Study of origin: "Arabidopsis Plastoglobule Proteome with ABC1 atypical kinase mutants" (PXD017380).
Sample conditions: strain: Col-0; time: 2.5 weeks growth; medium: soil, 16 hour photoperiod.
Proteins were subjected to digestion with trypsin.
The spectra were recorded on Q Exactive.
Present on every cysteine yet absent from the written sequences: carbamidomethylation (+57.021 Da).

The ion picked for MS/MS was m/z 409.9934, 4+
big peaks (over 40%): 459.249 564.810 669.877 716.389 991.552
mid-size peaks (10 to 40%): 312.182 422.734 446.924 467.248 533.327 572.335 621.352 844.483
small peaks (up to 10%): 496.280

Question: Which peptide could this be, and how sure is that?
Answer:
- LGKPLHFKGSIFHR	almost certain, 99%

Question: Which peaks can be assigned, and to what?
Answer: y2 312.18; y11+++ 446.92; y3 459.25; y8++ 496.28; y9++ 564.81; y4 572.34; y10++ 621.35; y11++ 669.88; y6 716.39; y7 844.48; y8 991.55